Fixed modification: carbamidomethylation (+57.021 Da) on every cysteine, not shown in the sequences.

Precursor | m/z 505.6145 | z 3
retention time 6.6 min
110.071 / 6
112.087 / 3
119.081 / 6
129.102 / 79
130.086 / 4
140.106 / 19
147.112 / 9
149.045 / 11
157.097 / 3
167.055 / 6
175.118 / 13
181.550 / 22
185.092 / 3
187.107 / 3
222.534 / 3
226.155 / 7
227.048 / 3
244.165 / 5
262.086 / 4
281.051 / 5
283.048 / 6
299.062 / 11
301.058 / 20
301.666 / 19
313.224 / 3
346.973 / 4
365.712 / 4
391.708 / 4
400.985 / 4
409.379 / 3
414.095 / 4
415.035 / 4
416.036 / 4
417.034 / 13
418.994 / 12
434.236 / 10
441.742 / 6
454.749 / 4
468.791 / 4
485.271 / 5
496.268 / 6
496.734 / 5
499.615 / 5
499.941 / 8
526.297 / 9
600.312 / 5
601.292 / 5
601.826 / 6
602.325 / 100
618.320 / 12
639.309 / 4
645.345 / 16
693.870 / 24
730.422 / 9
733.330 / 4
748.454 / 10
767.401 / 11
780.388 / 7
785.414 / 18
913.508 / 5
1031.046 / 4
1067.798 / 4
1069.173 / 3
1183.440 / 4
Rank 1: KPSGGSSK(prop)KPATSAR
ID confidence: 0.90
Modifications: propionylation on K8
Theoretical neutral mass: 1513.8213 Da
Error: +0.3 ppm
Backbone bonds with an ion: 8 of 14
From protein: Heterochromatin protein 1-binding protein 3 (HP1BP3, Q5SSJ5)
Organism: Homo sapiens
Peak labels:
110.071 / 6 (n/a)
112.087 / 3 (imm R-NH3)
119.081 / 6 (n/a)
129.102 / 79 (n/a)
130.086 / 4 (n/a)
140.106 / 19 (n/a)
147.112 / 9 (n/a)
149.045 / 11 (n/a)
157.097 / 3 (b3++)
167.055 / 6 (n/a)
175.118 / 13 (y1)
181.550 / 22 (n/a)
185.092 / 3 (int. PS)
187.107 / 3 (n/a)
222.534 / 3 (n/a)
226.155 / 7 (b2)
227.048 / 3 (n/a)
244.165 / 5 (n/a)
262.086 / 4 (n/a)
281.051 / 5 (n/a)
283.048 / 6 (n/a)
299.062 / 11 (n/a)
301.058 / 20 (n/a)
301.666 / 19 (y6++)
313.224 / 3 (int. K(prop)K)
346.973 / 4 (n/a)
365.712 / 4 (y7++)
391.708 / 4 (n/a)
400.985 / 4 (n/a)
409.379 / 3 (n/a)
414.095 / 4 (n/a)
415.035 / 4 (n/a)
416.036 / 4 (n/a)
417.034 / 13 (n/a)
418.994 / 12 (n/a)
434.236 / 10 (y4)
441.742 / 6 (n/a)
454.749 / 4 (n/a)
468.791 / 4 (n/a)
485.271 / 5 (n/a)
496.268 / 6 (n/a)
496.734 / 5 (n/a)
499.615 / 5 (parent-H2O+++)
499.941 / 8 (parent-NH3+++)
526.297 / 9 (n/a)
600.312 / 5 (n/a)
601.292 / 5 (b7)
601.826 / 6 (y12++)
602.325 / 100 (y6)
618.320 / 12 (n/a)
639.309 / 4 (n/a)
645.345 / 16 (y13++)
693.870 / 24 (y14++)
730.422 / 9 (y7)
733.330 / 4 (n/a)
748.454 / 10 (n/a)
767.401 / 11 (b8-H2O)
780.388 / 7 (n/a)
785.414 / 18 (b8)
913.508 / 5 (b9)
1031.046 / 4 (n/a)
1067.798 / 4 (n/a)
1069.173 / 3 (n/a)
1183.440 / 4 (n/a)

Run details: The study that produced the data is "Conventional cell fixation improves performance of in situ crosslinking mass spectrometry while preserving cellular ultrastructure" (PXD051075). The study's record names Escherichia coli and Homo sapiens. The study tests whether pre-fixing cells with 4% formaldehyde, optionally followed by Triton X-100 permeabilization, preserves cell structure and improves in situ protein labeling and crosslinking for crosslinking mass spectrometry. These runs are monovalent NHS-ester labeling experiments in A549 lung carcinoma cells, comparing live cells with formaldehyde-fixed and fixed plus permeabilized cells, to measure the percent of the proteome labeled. Recorded for this sample: strain: A549; material: cells; treatment: 4% formaldehyde fixation; dose: 1 mM labeling reagent; time: 30 min labeling; medium: Ham's F-12K with 10% FBS. Digestion of the proteins employed trypsin. Measured on Orbitrap Eclipse (HCD).